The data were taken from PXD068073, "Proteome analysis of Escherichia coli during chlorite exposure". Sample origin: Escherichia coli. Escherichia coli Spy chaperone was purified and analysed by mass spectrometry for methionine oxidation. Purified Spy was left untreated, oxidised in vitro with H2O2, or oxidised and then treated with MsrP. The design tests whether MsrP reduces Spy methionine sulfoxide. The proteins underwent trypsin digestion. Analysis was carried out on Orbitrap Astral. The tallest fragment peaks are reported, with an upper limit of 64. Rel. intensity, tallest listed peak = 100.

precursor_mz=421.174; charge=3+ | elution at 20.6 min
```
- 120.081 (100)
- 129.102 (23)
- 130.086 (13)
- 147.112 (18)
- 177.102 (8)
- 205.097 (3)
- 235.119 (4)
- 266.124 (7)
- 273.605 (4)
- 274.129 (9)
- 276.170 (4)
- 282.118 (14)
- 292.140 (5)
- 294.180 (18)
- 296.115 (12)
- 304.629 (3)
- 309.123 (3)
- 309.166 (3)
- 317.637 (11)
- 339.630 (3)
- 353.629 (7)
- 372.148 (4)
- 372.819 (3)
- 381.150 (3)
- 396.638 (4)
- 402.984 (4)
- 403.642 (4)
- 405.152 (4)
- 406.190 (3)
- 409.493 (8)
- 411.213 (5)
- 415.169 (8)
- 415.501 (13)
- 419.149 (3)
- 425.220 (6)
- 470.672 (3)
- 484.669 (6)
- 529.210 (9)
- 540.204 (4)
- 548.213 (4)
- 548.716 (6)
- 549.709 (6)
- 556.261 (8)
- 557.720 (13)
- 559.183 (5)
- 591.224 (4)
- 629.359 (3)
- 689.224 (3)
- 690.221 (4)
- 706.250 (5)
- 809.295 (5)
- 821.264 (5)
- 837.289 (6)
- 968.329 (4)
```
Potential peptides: unknown